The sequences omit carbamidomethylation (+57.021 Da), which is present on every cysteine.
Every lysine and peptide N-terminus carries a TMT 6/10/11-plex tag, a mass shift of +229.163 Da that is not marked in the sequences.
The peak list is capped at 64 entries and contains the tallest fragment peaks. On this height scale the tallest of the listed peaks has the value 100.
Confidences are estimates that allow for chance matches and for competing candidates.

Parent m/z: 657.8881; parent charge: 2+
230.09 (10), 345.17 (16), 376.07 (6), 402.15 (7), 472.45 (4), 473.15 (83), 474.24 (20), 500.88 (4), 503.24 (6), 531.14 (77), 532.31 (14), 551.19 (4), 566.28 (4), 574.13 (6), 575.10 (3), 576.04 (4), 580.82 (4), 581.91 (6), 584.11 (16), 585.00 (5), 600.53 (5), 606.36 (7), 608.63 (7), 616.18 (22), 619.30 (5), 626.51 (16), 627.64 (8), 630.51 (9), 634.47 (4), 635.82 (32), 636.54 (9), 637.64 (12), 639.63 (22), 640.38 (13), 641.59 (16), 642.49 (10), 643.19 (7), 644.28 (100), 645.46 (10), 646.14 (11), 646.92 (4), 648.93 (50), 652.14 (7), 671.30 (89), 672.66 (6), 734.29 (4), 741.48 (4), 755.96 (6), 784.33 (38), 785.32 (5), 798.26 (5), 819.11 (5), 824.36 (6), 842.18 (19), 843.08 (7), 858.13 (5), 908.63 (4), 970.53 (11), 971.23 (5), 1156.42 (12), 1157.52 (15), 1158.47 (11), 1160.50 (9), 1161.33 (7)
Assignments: y1 376.07, y2 473.15, y3 574.13, y4 671.30, y5 784.33, y7 970.53, b1 345.17, b2 402.15, b3 531.14, b4 644.28, b5 741.48, b6 842.18, b6-H2O 824.36, a3 503.24, a4 616.18, parent-H2O^2+ 648.93, y2 M+1 474.24, b3 M+1 532.31, b4 M+1 645.46, y5 M+1 785.32, b6 M+1 843.08
Top candidate: DGEIPTPK
Probability: 99%
Other contenders: none close
Modifications: only the fixed ones | Elemental formula: C53[13C]8H101N11[15N]2O18 | Error: +1.5 ppm | Share of listed intensity explained: 62% | Protein's organism: Mus musculus | Neutral mass: 1313.762 Da | Stretches of unproven order: none

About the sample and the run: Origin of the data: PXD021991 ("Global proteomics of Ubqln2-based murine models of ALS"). The study's record names Homo sapiens and Mus musculus. The sample: material: hippocampus; tmt channels: Ubqln2 knockout and wild type littermates mixed; method: TMT10-plex SPS-MS3, Orbitrap Fusion; fraction: 11. Cleavage enzyme: trypsin. Spectra were acquired by CID fragmentation. Fragment m/z values are accurate only to about 0.5.